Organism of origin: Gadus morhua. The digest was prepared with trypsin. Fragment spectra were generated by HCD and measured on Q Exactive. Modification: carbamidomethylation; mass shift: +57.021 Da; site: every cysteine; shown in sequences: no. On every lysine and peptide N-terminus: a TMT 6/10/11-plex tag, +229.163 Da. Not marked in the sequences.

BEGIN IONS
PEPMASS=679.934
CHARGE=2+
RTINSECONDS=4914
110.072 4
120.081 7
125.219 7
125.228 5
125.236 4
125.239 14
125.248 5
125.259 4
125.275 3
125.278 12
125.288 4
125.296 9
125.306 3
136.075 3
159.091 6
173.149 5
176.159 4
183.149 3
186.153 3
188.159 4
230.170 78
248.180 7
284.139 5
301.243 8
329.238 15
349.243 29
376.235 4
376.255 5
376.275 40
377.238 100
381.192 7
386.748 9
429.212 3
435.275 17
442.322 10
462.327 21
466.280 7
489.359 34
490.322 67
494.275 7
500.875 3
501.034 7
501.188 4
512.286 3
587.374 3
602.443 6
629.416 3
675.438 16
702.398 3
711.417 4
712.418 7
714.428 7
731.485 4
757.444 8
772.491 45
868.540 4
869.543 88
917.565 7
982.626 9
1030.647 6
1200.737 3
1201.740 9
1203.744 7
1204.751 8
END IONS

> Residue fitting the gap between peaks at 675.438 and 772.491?
The step is 97.053; proline (P) has residue mass 97.053 and matches it.

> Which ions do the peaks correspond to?
376.275 y1+
489.359 y2+
675.438 y3+
772.491 y4+
386.748 y4++
869.543 y5+
435.275 y5++
982.626 y6+
377.238 b1+
490.322 b2+
587.374 b3+
349.243 a1+
462.327 a2+
284.139 internal PW
381.192 internal PPW
494.275 internal LPPW
120.081 imm(F)
159.091 imm(W)
230.170 cleaved tag

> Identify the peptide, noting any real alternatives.
* FLPPWLK (confidence 99%)
Apparently also in the isolation window: VIWELIK, 2+, precursor 679.94. Ions: b2+ 442.322, y3+ 602.443, y4+ 731.485, b4+ 757.444, y5+ 917.565, y6+ 1030.647